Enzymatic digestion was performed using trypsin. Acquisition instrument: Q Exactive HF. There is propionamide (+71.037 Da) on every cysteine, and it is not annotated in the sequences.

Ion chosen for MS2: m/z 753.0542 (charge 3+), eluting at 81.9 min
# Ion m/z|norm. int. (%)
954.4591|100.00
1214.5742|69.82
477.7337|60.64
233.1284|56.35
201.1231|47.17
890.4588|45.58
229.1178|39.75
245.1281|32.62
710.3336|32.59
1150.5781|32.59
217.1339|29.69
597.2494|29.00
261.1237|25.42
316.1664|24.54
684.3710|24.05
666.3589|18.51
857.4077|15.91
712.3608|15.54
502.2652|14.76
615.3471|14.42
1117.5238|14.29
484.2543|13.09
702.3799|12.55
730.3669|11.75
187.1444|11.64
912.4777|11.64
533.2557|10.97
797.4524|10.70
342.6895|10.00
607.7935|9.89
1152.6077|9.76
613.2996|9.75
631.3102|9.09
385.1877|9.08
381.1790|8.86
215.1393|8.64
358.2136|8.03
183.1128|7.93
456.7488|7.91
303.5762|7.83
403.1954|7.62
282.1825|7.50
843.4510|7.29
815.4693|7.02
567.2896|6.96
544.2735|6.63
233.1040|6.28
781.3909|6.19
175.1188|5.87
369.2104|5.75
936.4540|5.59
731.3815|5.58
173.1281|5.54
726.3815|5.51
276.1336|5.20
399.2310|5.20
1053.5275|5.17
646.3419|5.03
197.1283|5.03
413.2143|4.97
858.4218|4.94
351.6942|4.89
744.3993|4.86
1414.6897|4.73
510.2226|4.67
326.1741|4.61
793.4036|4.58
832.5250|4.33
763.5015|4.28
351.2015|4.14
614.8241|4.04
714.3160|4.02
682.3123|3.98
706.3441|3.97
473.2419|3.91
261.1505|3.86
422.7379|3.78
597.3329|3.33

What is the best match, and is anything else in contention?
VEPFASVLSLPYPFISEM[Oxidation]SK, probability 0.99

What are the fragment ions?
201.1231 a2
217.1339 internal PF-CO
229.1178 b2
233.1284 internal PY-CO
245.1281 internal PF
261.1237 internal PY
316.1664 internal PFA
326.1741 b3
358.2136 internal PFI
381.1790 y3
403.1954 internal PFAS
473.2419 b4
477.7337 y8^2+
502.2652 internal PFASV
510.2226 y4
533.2557 y5-CH4SO
544.2735 b5
597.2494 y5
607.7935 y10^2+
613.2996 b6-H2O
615.3471 internal PFASVL
631.3102 b6
646.3419 y6-CH4SO
702.3799 a7
710.3336 y6
712.3608 b7-H2O
730.3669 b7
793.4036 y7-CH4SO
815.4693 a8
843.4510 b8
857.4077 y7
890.4588 y8-CH4SO
912.4777 b9-H2O
936.4540 y8-H2O
954.4591 y8
1053.5275 y9-CH4SO
1117.5238 y9
1150.5781 y10-CH4SO
1214.5742 y10
1414.6897 y12

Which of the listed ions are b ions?
b2, b3, b4, b5, b6, b7 and b8.